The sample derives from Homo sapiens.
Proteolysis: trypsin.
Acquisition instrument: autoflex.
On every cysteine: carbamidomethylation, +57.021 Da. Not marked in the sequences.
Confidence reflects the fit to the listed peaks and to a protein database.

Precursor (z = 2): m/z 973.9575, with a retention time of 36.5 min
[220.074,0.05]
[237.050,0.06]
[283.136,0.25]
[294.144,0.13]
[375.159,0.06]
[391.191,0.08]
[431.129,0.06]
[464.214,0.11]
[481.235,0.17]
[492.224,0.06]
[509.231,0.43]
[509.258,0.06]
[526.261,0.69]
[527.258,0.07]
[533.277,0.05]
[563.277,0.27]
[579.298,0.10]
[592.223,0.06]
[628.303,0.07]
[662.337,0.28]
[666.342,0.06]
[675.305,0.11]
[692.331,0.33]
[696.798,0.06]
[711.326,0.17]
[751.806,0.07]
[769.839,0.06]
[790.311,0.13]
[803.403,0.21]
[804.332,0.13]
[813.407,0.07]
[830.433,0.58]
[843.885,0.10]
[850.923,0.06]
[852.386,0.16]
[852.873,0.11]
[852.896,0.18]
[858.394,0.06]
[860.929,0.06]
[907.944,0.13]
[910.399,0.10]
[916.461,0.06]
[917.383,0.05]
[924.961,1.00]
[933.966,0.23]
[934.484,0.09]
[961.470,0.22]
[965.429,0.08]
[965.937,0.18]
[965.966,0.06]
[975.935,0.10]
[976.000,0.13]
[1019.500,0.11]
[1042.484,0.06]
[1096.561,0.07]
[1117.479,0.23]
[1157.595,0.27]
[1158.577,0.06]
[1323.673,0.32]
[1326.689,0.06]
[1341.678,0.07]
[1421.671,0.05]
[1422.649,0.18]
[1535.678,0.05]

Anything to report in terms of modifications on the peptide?
Yes, it is modified: phosphorylation on S7.

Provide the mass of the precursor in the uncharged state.
Applying (m/z − 1.00728) × 2 yields 1945.900 Da.

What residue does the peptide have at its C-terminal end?
Arginine, symbol R.

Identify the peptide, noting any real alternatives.
KDPANPS(+79.97)PVMPGIATSER
Confidence: very strong, 99%

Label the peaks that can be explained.
y3 391.191
y5 563.277
y8 830.433
y9 961.470
y9^2 481.235
y11 1157.595
y11^2 579.298
y13^2 711.326
y14 1535.678
y16^2 852.386
b5 526.261
b7 790.311
b10 1117.479
y8-NH3 813.407
y13-H3PO4 1323.673
y13-H3PO4^2 662.337
y16-H3PO4^2 803.403
y16-NH3^2 843.885
y17-H3PO4^2 860.929
b5-NH3 509.231
b7-H3PO4 692.331
b10-H3PO4 1019.500
prec-H3PO4^2 924.961
prec-NH3^2 965.429
prec-NH3^2 isotope 965.937